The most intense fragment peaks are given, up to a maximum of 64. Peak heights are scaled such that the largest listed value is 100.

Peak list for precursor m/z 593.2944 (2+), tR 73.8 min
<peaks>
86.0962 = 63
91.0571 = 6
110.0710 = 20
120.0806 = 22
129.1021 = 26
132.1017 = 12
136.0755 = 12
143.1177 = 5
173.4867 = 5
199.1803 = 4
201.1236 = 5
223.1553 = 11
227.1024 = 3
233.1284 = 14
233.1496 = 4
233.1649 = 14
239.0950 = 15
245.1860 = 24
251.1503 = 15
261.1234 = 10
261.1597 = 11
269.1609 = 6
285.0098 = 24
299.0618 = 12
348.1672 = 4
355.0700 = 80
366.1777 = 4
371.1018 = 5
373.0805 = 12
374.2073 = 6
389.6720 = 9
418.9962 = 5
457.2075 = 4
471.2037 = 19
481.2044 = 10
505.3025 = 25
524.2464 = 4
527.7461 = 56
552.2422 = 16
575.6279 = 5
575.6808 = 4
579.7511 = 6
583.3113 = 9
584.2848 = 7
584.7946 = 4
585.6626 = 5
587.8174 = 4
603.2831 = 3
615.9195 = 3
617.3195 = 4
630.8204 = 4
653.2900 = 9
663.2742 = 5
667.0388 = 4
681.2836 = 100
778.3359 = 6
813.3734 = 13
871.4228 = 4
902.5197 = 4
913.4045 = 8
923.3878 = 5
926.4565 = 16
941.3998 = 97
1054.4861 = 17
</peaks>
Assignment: HLDDAEPYLL (confidence 0.99)
Mass error: +2.4 ppm; Explained intensity: 63%; Bonds covered: 8 of 9; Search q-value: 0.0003; Taxon: Homo sapiens; Measured neutral mass: 1184.574 Da; Order not fixed by the main ion series: H1-L2
Peak annotations:
| m/z | ion |
|---|---|
| 132.1017 | y1 |
| 245.1860 | y2 |
| 505.3025 | y4 |
| 251.1503 | b2 |
| 366.1777 | b3 |
| 481.2044 | b4 |
| 552.2422 | b5 |
| 681.2836 | b6 |
| 778.3359 | b7 |
| 389.6720 | b7^2 |
| 941.3998 | b8 |
| 471.2037 | b8^2 |
| 1054.4861 | b9 |
| 527.7461 | b9^2 |
| 348.1672 | b3-H2O |
| 663.2742 | b6-H2O |
| 923.3878 | b8-H2O |
| 223.1553 | a2 |
| 524.2464 | a5 |
| 653.2900 | a6 |
| 913.4045 | a8 |
| 584.2848 | precursor-H2O^2 |
| 227.1024 | int. EP |
| 233.1284 | int. PY-CO |
| 261.1234 | int. PY |
| 374.2073 | int. PYL |
| 86.0962 | Imm-L/I |
| 110.0710 | Imm-H |
| 136.0755 | Imm-Y |

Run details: The sample was obtained from Homo sapiens. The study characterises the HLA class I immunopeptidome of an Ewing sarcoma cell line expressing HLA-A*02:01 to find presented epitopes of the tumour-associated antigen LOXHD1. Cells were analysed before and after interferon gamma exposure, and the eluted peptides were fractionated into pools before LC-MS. Sample details: run type: fraction series; strain: SK-N-MC expressing HLA-A*02:01; material: cells; health: Ewing sarcoma; treatment: interferon gamma; dose: 100 IU/mL; time: 24 h; extract: HLA class I peptides (bb7.2 immunoprecipitation); fraction: 4. Digestion: none; peptides measured without protease treatment. Acquired on Orbitrap Fusion with HCD.